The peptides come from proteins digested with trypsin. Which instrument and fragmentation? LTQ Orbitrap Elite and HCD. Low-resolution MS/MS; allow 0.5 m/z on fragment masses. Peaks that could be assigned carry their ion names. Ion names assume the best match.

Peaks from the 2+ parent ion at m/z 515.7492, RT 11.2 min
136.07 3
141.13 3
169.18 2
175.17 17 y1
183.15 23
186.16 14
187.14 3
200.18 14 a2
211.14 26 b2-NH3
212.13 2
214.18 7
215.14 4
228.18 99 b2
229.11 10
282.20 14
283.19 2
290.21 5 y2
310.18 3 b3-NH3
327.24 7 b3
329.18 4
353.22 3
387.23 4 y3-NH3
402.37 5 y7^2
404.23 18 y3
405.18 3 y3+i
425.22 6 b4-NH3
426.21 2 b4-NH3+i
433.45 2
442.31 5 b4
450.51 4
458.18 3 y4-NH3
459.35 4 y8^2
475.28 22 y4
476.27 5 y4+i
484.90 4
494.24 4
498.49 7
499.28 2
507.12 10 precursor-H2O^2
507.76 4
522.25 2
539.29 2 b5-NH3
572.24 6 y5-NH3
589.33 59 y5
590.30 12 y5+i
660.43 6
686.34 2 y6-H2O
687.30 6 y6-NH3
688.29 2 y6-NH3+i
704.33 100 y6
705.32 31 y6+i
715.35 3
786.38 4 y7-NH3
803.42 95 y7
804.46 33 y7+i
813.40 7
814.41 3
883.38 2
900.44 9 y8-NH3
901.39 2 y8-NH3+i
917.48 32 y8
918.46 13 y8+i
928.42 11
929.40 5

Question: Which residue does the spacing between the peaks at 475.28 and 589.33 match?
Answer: Peak-to-peak difference 114.05; matches asparagine (N), residue mass 114.04.

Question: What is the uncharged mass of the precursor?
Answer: 1029.484 Da, obtained as 2 × (m/z − 1.00728).

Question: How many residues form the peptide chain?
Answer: A total of 9 residues.

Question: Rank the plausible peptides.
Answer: LNVDNANDR (almost certain)